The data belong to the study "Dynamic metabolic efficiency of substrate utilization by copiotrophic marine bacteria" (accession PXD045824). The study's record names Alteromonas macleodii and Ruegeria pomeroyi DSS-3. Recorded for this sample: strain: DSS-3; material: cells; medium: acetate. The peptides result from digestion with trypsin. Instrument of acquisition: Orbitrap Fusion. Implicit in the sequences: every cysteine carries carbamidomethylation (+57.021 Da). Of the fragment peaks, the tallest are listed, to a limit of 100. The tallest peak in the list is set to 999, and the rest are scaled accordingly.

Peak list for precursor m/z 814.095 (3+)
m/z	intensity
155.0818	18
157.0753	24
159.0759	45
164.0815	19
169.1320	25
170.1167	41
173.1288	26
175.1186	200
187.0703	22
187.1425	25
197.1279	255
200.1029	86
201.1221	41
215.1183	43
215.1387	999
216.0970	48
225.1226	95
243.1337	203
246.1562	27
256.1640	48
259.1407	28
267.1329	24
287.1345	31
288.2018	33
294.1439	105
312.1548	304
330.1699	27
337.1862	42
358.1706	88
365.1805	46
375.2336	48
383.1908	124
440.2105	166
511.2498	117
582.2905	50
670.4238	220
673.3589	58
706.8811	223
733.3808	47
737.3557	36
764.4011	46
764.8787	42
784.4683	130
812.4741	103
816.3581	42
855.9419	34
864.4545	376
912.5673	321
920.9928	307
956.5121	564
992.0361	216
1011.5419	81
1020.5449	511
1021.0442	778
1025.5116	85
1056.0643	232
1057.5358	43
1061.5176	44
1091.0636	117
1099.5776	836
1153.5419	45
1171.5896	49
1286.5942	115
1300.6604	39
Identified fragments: 175.1186 is y1 +R, 288.2018 is y2 +L, 375.2336 is y3 +S, 670.4238 is y6 +PVV, 784.4683 is y7 +N, 912.5673 is y8 +K, 706.8811 is y12++, 764.4011 is y13++ +D, 864.4545 is y15++ +TV, 920.9928 is y16++ +I, 956.5121 is y17++ +A, 992.0361 is y18++ +A, 1020.5449 is y19++ +G, 1056.0643 is y20++ +A, 1099.5776 is y21++ +S, 243.1337 is b2 +EI, 330.1699 is b3 +S, 764.8787 is b15++, 855.9419 is y15-NH3++, 1011.5419 is y19-H2O++, 1091.0636 is y21-NH3++, 225.1226 is b2-H2O, 312.1548 is b3-H2O, 383.1908 is b4-H2O, 440.2105 is b5-H2O, 511.2498 is b6-H2O, 582.2905 is b7-H2O, 215.1387 is a2, 159.0759 is SA internal, 169.1320 is PV-CO internal, 173.1288 is IS-CO internal, 197.1279 is PV internal, 200.1029 is AGA internal, 201.1221 is IS internal, 216.0970 is SAG internal, 256.1640 is AAI internal, 287.1345 is SAGA internal, 358.1706 is NDK internal, 1021.0442 is y19++ iso1
Possible peptides:
1) EISAGAAITVDRDNDKNPVVSLR: very high, 99%
Modified residues: none
Backbone bonds with an ion: 15 of 22
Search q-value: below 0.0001
Precursor neutral mass: 2439.263 Da
Order not shown by the fragments: E1-I2, T9-V10, R12-D15, P18-V20